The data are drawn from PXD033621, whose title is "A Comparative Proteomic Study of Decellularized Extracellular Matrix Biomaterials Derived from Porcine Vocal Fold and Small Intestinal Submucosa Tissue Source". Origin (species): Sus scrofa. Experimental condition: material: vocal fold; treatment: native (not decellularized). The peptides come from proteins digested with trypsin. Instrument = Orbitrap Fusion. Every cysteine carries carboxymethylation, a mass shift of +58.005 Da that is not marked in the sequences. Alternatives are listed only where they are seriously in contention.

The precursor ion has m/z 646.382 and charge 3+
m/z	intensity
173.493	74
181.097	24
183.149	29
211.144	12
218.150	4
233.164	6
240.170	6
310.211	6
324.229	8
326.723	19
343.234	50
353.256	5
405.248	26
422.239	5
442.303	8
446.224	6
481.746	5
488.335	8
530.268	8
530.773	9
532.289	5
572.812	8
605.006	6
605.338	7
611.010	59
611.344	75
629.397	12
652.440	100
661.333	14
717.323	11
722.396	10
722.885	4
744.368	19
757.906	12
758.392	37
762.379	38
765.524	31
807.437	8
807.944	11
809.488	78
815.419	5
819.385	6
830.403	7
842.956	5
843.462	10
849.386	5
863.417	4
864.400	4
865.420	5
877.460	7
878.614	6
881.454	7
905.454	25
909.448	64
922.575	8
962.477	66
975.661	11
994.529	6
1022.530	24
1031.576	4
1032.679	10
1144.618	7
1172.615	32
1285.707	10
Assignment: VMREEIFGPILPIVPVK 0.99
Mods: none; Molecular formula: C92H153N21O22S; Theoretical neutral mass: 1936.1220 Da; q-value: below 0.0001
Fragment annotation: 343.234 [y3], 442.303 [y4], 652.440 [y6], 326.723 [y6 2+], 765.524 [y7], 878.614 [y8], 975.661 [y9], 488.335 [y9 2+], 1032.679 [y10], 758.392 [b6], 905.454 [b7], 962.477 [b8], 481.746 [b8 2+], 530.268 [b9 2+], 1172.615 [b10], 1285.707 [b11], 877.460 [a7], 1144.618 [a10], 310.211 [int(PIV)], 324.229 [int(PIL)], 530.773 [b9 2+ M+1]